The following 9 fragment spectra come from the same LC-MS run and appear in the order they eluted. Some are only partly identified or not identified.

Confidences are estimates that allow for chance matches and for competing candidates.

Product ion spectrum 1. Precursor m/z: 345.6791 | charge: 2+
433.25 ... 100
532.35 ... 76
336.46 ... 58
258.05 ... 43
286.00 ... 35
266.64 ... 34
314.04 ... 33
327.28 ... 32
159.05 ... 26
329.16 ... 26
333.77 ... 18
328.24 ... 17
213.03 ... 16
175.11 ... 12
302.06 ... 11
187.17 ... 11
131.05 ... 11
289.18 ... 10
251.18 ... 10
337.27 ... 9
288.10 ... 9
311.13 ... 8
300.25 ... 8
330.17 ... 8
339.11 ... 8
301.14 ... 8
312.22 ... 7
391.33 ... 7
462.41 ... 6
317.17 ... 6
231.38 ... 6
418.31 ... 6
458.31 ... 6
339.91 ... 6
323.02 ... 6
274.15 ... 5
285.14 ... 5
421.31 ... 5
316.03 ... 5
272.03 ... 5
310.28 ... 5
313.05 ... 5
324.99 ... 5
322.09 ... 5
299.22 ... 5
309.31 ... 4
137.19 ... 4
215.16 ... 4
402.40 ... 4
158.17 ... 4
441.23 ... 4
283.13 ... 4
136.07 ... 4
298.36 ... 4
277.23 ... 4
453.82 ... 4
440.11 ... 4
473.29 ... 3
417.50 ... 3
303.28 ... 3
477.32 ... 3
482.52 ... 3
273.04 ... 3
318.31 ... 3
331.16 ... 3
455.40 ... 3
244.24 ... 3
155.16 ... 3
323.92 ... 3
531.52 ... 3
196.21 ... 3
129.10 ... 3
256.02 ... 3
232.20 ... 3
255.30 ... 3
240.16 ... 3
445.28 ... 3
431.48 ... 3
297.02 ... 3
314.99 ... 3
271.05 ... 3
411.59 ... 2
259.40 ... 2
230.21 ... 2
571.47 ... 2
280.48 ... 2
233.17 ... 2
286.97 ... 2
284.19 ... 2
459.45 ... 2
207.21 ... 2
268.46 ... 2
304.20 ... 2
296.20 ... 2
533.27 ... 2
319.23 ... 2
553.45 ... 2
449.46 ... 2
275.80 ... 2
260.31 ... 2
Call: SAVSGGGR
How sure: 0.70
Other possibilities: -
Measured neutral mass: 689.344 Da
What each peak is: y1 +R (175.11) | y3 +GG (289.18) | y5 +SG (433.25) | y6 +V (532.35) | y6^2 (266.64) | b2 +SA (159.05) | b3 +V (258.05) | y4-NH3 (329.16) | b3-H2O (240.16) | b6-H2O (441.23) | a2 (131.05) | parent-H2O^2 (336.46) | y6 M+1 (533.27)

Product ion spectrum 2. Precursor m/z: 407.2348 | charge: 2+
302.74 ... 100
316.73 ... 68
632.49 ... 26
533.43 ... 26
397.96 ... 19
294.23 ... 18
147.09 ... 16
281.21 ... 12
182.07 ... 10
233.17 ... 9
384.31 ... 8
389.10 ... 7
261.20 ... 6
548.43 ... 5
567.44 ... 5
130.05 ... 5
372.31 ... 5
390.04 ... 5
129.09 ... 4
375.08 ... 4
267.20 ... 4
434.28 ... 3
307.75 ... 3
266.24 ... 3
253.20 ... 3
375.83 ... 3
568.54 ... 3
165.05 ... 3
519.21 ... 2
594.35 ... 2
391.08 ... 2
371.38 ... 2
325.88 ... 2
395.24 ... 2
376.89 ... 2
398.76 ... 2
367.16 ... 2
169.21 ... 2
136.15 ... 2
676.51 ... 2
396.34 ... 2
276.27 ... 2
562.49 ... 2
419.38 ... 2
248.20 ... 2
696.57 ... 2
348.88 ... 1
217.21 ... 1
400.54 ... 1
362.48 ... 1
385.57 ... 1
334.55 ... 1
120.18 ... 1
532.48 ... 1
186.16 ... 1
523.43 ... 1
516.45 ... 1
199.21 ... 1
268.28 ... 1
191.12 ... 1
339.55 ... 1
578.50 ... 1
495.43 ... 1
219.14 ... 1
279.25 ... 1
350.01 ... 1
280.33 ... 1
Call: HKPAVVY
How sure: 0.60
Other possibilities: -
Measured neutral mass: 812.455 Da
What each peak is: y1 +Y (182.07) | y2 +V (281.21) | y5 +PAV (548.43) | b2 +HK (266.24) | b4 +PA (434.28) | b5 +V (533.43) | b6 +V (632.49) | b6^2 (316.73)

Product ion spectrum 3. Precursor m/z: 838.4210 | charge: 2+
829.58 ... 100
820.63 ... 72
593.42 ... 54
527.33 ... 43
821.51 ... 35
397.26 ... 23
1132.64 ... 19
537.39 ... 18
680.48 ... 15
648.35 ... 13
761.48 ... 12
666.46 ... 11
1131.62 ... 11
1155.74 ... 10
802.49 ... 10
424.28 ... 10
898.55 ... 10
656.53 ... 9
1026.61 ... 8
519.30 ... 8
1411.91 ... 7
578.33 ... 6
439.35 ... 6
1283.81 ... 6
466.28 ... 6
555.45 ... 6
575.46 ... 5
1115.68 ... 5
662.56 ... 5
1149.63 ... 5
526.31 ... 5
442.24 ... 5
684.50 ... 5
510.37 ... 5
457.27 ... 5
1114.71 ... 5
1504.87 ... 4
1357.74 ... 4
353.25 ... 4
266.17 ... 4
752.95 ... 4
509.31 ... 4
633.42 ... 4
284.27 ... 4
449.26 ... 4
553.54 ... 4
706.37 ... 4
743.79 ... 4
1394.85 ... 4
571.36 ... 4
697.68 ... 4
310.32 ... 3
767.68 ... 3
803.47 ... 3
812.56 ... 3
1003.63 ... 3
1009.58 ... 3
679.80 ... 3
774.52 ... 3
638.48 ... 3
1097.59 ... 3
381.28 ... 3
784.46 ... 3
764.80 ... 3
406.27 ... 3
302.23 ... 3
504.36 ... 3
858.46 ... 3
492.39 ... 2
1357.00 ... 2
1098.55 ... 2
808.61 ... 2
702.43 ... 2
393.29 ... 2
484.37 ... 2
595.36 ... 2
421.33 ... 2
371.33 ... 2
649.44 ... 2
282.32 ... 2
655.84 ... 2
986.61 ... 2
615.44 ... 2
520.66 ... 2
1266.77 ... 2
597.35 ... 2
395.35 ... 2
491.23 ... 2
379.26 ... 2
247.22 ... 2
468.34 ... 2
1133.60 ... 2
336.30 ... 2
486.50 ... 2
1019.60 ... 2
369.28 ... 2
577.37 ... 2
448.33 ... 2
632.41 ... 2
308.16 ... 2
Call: none found
Measured neutral mass: 1674.827 Da

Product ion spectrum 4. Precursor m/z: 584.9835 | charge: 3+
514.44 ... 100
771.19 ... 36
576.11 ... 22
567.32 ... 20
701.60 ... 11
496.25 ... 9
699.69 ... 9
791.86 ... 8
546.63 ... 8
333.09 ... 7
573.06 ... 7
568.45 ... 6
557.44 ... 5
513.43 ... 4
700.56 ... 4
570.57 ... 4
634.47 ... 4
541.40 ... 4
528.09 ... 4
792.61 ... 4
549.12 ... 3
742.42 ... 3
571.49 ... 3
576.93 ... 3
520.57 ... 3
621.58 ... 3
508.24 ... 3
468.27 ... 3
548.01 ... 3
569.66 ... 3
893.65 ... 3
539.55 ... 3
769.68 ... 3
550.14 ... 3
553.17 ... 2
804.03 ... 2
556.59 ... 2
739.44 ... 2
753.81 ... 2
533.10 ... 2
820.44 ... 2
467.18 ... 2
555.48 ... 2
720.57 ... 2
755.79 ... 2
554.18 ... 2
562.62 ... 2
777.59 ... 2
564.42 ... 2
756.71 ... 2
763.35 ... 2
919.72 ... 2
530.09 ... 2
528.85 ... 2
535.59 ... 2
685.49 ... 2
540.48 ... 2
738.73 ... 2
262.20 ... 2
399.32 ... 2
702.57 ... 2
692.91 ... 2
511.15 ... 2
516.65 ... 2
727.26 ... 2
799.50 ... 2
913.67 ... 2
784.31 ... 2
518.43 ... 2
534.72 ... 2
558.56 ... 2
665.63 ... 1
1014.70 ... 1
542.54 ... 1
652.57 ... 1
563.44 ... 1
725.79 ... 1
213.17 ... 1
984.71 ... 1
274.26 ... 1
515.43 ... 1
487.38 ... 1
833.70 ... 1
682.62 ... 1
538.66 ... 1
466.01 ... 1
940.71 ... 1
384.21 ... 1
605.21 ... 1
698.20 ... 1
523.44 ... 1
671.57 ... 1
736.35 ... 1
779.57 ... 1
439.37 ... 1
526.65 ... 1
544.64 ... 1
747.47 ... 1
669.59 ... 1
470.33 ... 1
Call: no confident match
Measured neutral mass: 1751.929 Da

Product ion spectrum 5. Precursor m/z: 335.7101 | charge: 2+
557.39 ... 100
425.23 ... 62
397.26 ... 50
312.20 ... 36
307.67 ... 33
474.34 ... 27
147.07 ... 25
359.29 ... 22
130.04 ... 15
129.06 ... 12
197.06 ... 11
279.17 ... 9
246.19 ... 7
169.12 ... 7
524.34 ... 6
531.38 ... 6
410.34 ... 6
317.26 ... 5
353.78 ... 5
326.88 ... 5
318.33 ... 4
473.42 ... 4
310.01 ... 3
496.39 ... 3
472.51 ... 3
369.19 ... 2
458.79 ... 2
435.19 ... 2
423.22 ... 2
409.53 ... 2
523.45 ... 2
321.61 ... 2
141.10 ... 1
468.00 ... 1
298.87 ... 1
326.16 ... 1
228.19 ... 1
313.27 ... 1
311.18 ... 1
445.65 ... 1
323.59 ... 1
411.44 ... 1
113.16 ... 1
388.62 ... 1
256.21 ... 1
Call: unidentified
Measured neutral mass: 669.406 Da

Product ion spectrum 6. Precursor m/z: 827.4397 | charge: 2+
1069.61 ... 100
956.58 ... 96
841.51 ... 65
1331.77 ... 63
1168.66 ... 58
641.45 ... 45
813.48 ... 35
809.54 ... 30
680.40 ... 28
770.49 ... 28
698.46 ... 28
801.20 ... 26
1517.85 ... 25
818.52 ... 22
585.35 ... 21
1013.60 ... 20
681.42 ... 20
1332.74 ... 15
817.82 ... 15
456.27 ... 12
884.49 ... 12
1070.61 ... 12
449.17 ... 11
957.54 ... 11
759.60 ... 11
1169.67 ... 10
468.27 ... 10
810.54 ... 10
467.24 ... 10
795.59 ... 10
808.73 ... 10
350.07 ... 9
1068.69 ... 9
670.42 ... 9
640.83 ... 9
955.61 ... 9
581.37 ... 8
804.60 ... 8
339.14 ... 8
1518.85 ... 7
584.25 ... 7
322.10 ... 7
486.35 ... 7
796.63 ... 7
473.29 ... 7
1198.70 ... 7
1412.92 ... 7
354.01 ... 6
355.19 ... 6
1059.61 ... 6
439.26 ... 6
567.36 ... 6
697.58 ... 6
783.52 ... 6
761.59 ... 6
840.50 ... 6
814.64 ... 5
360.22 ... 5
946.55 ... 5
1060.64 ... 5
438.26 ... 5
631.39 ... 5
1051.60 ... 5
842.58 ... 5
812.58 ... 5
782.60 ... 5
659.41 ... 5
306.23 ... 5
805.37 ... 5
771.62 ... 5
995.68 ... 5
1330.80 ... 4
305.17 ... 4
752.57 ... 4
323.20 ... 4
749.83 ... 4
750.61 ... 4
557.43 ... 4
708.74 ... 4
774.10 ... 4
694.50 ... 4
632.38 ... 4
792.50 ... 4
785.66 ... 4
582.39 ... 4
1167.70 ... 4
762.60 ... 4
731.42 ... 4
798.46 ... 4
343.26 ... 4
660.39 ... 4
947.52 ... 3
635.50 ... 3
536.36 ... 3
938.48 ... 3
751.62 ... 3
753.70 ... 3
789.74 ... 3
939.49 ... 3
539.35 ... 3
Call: none found
Measured neutral mass: 1652.865 Da

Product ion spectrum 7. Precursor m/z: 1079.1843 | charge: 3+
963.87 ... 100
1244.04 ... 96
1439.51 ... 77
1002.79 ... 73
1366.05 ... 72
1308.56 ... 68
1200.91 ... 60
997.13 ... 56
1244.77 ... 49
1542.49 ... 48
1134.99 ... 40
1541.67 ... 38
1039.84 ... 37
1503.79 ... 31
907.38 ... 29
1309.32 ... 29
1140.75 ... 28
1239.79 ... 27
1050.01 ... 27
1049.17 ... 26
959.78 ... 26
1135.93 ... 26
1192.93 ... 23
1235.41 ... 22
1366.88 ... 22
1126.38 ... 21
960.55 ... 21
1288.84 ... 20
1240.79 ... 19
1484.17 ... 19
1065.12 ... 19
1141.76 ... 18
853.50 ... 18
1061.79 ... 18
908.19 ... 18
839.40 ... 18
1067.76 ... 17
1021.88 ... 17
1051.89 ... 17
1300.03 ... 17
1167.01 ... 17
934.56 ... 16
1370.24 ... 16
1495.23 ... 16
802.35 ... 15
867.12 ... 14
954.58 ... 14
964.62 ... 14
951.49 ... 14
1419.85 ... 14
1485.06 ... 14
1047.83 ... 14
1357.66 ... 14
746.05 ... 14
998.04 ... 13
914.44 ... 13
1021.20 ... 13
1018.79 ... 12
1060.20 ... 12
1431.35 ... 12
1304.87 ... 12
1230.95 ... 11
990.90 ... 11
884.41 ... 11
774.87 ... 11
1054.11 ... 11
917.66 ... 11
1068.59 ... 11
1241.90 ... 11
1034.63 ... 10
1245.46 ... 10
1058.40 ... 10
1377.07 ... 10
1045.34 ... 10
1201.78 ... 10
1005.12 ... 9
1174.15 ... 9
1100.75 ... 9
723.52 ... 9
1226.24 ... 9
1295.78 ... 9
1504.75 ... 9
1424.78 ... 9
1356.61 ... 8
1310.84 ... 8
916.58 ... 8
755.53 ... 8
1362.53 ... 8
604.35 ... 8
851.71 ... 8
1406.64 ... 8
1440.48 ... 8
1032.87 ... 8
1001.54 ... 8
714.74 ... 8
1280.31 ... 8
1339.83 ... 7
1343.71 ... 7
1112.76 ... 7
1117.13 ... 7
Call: unknown
Measured neutral mass: 3234.531 Da

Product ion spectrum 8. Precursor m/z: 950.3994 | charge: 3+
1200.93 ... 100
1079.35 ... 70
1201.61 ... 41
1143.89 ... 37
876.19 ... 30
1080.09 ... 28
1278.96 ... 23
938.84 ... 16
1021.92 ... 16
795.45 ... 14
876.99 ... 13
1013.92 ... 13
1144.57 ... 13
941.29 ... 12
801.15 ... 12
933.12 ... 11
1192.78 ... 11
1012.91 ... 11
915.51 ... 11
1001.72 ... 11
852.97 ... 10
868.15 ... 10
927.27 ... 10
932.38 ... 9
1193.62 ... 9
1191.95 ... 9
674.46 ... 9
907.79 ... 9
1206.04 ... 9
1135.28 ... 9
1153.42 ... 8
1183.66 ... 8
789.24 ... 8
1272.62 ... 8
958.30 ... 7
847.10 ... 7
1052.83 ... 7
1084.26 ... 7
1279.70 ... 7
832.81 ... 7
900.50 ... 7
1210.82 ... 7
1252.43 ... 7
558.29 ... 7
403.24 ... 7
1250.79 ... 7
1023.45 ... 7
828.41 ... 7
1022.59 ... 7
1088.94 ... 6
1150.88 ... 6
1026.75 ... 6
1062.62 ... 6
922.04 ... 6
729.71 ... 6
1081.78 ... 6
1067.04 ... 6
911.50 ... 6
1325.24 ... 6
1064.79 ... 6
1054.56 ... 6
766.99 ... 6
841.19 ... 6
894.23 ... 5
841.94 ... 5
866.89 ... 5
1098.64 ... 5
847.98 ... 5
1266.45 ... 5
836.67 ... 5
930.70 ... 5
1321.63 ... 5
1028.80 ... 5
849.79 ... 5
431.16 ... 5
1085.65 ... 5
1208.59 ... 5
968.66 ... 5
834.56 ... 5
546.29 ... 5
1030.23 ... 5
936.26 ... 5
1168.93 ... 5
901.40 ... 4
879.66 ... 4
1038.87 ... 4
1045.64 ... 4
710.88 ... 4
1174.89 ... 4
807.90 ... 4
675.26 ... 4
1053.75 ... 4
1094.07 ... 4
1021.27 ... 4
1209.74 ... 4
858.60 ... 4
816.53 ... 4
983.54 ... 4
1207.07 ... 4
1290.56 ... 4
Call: EYGVDEDQYSNEDEMFQLVHDMR
How sure: 0.90
Other possibilities: -
Calculated mass: 2848.1592 Da
Matched intensity: 33%
Measured neutral mass: 2848.176 Da
What each peak is: y4 (558.29) | y8 (1045.64) | y14^2 (876.19) | y16^2 +QY (1021.92) | y17^2 +D (1079.35) | y18^2 +E (1143.89) | y19^2 +D (1200.93) | y19^3 (801.15) | y21^2 +GV (1278.96) | b8 (936.26) | y19-H2O^2 (1191.95) | b20-H2O^2 (1206.04)

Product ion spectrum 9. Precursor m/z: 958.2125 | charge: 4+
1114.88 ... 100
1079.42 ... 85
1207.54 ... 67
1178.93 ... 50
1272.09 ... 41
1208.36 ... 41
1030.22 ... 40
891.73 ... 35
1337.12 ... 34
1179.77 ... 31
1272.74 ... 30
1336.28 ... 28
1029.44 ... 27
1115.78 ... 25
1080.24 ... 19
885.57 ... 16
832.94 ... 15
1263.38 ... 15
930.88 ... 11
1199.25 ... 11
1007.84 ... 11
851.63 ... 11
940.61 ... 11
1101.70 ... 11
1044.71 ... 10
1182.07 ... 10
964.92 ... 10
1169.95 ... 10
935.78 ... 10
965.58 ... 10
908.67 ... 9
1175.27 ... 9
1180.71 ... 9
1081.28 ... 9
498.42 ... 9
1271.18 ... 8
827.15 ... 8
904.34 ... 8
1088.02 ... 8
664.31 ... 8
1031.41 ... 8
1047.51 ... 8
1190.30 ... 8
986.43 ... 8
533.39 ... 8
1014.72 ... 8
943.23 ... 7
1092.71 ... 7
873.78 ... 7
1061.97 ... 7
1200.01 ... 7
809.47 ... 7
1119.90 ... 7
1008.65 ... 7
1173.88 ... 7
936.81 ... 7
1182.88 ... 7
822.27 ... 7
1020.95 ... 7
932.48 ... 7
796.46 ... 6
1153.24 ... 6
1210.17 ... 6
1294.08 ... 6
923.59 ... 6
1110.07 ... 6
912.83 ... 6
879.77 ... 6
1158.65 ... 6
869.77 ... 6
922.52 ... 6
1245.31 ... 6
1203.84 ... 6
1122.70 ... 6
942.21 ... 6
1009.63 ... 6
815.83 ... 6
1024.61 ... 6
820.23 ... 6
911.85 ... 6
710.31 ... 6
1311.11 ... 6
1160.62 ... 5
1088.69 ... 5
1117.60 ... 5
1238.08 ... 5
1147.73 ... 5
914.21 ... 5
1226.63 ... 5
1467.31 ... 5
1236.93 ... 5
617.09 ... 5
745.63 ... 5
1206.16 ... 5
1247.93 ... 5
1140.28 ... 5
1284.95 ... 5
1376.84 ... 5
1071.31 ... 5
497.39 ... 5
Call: no reliable match
Measured neutral mass: 3828.821 Da

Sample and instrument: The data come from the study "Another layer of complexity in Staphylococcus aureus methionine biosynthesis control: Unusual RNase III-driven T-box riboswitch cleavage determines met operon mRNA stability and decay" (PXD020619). The sample was sourced from Staphylococcus aureus subsp. aureus str. Newman. Glass-bead lysis, TCEP reduction, iodoacetamide alkylation, tryptic in-solution digest, C18 ZipTip desalting; nanoLC (20 cm C18, 180 min acetonitrile gradient) on Orbitrap Elite/Velos Pro, full scan at 60,000 resolution, top-20 CID MS/MS in ion trap. Digest: trypsin. Fragmentation | CID. MS2 resolution: low (0.5 m/z tolerance).